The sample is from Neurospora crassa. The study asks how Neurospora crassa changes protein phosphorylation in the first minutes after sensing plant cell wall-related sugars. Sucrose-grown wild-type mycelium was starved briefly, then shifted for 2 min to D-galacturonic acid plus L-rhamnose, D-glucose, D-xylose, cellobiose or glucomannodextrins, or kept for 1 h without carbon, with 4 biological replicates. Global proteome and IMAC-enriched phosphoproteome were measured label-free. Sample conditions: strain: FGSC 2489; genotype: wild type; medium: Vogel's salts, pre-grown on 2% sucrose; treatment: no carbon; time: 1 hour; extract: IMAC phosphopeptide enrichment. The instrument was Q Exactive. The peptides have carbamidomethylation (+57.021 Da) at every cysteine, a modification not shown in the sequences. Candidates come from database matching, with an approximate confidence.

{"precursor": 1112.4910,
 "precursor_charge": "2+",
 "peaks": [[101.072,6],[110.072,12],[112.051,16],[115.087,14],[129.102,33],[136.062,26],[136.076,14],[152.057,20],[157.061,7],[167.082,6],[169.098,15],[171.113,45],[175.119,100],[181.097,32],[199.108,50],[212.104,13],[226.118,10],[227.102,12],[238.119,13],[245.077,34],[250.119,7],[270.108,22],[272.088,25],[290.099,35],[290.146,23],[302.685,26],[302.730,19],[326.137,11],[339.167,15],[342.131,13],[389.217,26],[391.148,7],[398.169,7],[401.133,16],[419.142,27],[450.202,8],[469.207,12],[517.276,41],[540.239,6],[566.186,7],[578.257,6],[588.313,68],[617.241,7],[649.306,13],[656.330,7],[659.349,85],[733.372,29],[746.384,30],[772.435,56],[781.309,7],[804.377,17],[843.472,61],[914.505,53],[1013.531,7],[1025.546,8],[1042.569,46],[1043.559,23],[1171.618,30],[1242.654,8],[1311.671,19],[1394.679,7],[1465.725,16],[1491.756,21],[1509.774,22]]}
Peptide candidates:
  SSDEPTPTS(+79.97)AEQAALAAQVDR	95%
Modifications: phosphorylation on S9 | Monoisotopic mass: 2222.9693 Da | Measured neutral mass: 2222.967 Da | Residues whose order the peaks leave open: S1-D3, P5-T6, P7-S9
Peak assignments:
175.119 y1
659.349 y6
588.313 y5
843.472 y8
772.435 y7
914.505 y9
199.108 internal-PT
1042.569 y10
171.113 internal-PT-CO
517.276 y4
290.099 b3
245.077 internal-DE
181.097 internal-PT-H2O
1171.618 y11
419.142 b4
389.217 y3
272.088 b3-H2O
290.146 y2
1043.559 y10 13C
1509.774 y15-H3PO4
1311.671 y13-H3PO4
804.377 y15²⁺
401.133 b4-H2O
342.131 internal-DEP
227.102 internal-EP
1025.546 y10-NH3
1242.654 y12
617.241 b6
566.186 internal-PTS(+79.97)AE
391.148 a4
157.061 b2-H2O
101.072 immonium Q